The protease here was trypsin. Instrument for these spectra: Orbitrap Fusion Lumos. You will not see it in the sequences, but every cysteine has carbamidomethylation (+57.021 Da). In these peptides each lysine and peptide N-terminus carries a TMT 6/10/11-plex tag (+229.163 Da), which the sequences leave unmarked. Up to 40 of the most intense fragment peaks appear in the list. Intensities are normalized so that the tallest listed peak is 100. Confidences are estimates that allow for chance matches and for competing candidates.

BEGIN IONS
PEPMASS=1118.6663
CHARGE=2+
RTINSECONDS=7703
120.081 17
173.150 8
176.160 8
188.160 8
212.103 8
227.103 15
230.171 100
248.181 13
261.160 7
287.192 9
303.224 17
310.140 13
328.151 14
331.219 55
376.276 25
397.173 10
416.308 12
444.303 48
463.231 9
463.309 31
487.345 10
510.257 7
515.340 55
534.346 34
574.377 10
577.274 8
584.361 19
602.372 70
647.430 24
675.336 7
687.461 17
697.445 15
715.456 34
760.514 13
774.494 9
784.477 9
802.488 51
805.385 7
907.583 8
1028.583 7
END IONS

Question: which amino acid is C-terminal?
Lysine (K).

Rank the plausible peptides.
TLASLSPETSLFIIASK
Confidence: 99%
Could also be: none

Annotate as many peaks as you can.
immonium F = 120.081, PE internal = 227.103, cleaved tag = 230.171, LF internal = 261.160, a1 = 303.224, PET-18 internal = 310.140, PET internal = 328.151, b1 = 331.219, y1 = 376.276, a2 = 416.308, b2 = 444.303, y2 = 463.309, a3 = 487.345, b3 = 515.340, y3 = 534.346, a4 = 574.377, b4-18 = 584.361, b4 = 602.372, y4 = 647.430, PETSLF internal = 675.336, a5 = 687.461, b5-18 = 697.445, b5 = 715.456, y5 = 760.514, a6 = 774.494, b6-18 = 784.477, b6 = 802.488, y6 = 907.583, b8 = 1028.583